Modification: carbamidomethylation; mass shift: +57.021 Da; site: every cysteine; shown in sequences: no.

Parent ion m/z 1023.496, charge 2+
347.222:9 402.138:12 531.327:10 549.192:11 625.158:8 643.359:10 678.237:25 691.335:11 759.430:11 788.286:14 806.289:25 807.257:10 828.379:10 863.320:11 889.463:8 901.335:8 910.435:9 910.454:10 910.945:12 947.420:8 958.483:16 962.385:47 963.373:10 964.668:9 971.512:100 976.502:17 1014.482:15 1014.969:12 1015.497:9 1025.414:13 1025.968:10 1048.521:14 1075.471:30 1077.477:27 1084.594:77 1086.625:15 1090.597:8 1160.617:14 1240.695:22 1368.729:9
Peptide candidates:
1. SCTAEEQGVLPDDLSGVIR [fairly confident, 90%]
Chemical formula: C84H140N24O33S
Monoisotopic mass: 2044.9735 Da
Intensity explained: 61%
Bond coverage: 8 of 18
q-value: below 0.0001
Source protein: Guanine nucleotide-binding protein G(i) subunit alpha-2 (GNAI2, P04899)
Location: 111-129
Organism: Homo sapiens
Measured neutral mass: 2044.977 Da
Specificity: one end was not made by the enzyme
Residues the ladder does not order: S1-E5, P11-D12, D13-L14, S15-R19
Annotated peaks:
mz,ion
402.138,b4-H2O
531.327,y5
549.192,b5
678.237,b6
759.430,y7
788.286,b7-H2O
806.289,b7
863.320,b8
962.385,b9
971.512,y9
1014.482,p-H2O(2+)
1014.969,p-NH3(2+)
1075.471,b10
1084.594,y10
1240.695,y12
1368.729,y13

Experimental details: Sample: Homo sapiens. Sample conditions: material: esophagogastric junction tissue. The proteins underwent trypsin digestion. Recorded on autoflex.